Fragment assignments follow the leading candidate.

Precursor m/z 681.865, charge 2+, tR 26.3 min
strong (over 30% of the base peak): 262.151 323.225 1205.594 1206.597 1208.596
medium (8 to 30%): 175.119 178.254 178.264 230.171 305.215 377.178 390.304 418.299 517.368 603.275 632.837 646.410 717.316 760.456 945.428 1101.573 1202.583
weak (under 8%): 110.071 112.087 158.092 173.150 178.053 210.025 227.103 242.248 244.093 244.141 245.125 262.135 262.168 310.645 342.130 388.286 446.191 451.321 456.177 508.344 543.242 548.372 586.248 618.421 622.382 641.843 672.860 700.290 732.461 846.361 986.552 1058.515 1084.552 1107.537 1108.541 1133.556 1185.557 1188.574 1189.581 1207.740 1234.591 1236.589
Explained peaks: y1 +R at 175.119; y2 +S at 262.151; y3 +D at 377.178; y5 +PE at 603.275; y6 +N at 717.316; y7 +E at 846.361; y8 +V at 945.428; b1 +[+304.2071]-I at 418.299; b2 +V at 517.368; b3 +E at 646.410; b4 +N at 760.456; b6 +PE at 986.552; b7 +D at 1101.573; y1-NH3 at 158.092; y2-H2O at 244.141; y2-NH3 at 245.125; y5-NH3 at 586.248; y6-NH3 at 700.290; b7-NH3 at 1084.552; a1 at 390.304; a3 at 618.421; a4 at 732.461; precursor-H2O++ at 672.860; PE internal at 227.103; EN internal at 244.093; PED internal at 342.130; imm(R-NH3) at 112.087; whole tag at 305.215
Top hit: [+304.2071]-IVENPEDSR
Match confidence: 99%
Runners-up: -
Elemental formula: C51[13C]7H96N14[15N]2O21; Monoisotopic mass: 1361.7111 Da; Matched intensity: 48%; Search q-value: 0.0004; Source protein: Small ribosomal subunit protein uS15m (Mrps15, Q9DC71); Species: Mus musculus; Precursor neutral mass: 1361.715 Da; Order not shown by the fragments: P5-E6

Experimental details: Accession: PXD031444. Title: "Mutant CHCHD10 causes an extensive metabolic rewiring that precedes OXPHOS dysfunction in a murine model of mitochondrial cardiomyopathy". Derived from Mus musculus. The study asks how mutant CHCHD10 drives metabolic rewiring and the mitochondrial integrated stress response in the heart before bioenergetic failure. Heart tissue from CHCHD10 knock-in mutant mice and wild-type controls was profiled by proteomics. Proteins were subjected to digestion with trypsin. Fragment spectra were generated by HCD and measured on Orbitrap Fusion Lumos.